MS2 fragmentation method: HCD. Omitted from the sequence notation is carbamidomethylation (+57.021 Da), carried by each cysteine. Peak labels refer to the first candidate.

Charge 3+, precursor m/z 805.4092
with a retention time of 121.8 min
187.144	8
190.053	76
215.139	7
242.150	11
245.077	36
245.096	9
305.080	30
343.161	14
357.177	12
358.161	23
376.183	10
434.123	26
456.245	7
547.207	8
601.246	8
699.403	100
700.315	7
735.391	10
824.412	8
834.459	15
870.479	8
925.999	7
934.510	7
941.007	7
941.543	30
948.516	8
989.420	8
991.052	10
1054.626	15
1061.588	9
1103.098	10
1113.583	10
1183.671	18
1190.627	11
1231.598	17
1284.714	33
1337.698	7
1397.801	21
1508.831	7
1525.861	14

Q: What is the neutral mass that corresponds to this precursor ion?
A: 2413.206 Da, i.e. (m/z − 1.00728) × 3.

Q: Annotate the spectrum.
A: 376.183 y3; 941.543 y8; 1054.626 y9; 1183.671 y10; 1284.714 y11; 1397.801 y12; 699.403 y12²⁺; 1525.861 y13; 870.479 y15²⁺; 934.510 y16²⁺; 991.052 y17²⁺; 190.053 b1; 305.080 b2; 434.123 b3; 547.207 b4; 1508.831 y13-NH3; 925.999 y16-NH3²⁺; 187.144 LT-CO internal; 215.139 LT internal; 242.150 LQ internal; 245.077 DE internal; 343.161 QDV internal; 357.177 LQD internal; 358.161 DEL internal; 456.245 LQDV internal

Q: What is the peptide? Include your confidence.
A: [+42.0106]-M[+15.9949]DELQDVQLTEIKPLLNDKN
Confidence in the match: secure
Other possibilities: nothing close

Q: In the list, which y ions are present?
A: y3, y8, y9, y10, y11, y12, y13, y15, y16 and y17.

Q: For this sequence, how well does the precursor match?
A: Calc. m/z 805.4088, error +0.5 ppm.

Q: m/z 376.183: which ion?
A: You are looking at y3 at m/z 376.183, which corresponds to the last 3 residues (DKN), charge 1+.

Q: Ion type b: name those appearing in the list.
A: b1, b2, b3 and b4.